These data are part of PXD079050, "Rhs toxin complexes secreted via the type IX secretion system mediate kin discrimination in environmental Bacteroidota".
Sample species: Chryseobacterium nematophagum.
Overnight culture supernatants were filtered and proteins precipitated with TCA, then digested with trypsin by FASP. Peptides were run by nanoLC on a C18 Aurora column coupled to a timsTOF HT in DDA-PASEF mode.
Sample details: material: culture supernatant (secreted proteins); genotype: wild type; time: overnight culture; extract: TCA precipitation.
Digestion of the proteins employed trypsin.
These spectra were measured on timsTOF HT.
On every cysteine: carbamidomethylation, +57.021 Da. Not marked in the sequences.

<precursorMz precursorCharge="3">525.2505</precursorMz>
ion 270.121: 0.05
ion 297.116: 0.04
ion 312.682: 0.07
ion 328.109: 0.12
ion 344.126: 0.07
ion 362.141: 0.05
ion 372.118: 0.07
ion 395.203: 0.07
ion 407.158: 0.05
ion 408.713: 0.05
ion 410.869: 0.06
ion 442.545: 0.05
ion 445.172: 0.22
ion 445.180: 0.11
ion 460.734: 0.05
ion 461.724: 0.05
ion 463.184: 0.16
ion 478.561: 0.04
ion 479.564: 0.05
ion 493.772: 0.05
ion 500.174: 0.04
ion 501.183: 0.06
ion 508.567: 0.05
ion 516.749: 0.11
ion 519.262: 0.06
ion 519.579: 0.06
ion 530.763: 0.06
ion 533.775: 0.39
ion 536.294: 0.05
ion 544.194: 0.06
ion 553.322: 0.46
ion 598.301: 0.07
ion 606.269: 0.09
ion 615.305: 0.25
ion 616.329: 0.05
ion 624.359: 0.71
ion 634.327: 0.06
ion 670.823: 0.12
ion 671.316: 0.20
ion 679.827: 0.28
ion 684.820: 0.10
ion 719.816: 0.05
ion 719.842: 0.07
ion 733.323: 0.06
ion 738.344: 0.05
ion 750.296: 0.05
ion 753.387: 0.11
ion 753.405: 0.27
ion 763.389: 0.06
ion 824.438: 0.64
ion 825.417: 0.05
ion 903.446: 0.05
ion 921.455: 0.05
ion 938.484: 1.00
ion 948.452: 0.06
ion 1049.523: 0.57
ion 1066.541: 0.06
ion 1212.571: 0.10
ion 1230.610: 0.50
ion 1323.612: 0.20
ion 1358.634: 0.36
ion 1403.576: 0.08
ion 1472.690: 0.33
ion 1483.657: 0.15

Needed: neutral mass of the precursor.
It comes to 1572.730 Da, via (m/z − 1.00728) × 3.

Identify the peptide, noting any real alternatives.
TNEYQNAEAHQLR (99%)

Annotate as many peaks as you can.
938.484 y8, 624.359 y5, 824.438 y7, 1049.523 y9-NH3, 553.322 y4, 533.775 y9++, 1358.634 y11, 1472.690 y12, 679.827 y11++, 753.405 y6, 615.305 y10++, 671.316 y11-NH3++, 670.823 y11-H2O++, 1212.571 y10-NH3, 312.682 y5++, 1066.541 y9, 519.579 parent-NH3+++, 407.158 int NEY, 460.734 y8-H2O++, 536.294 y4-NH3, 921.455 y8-NH3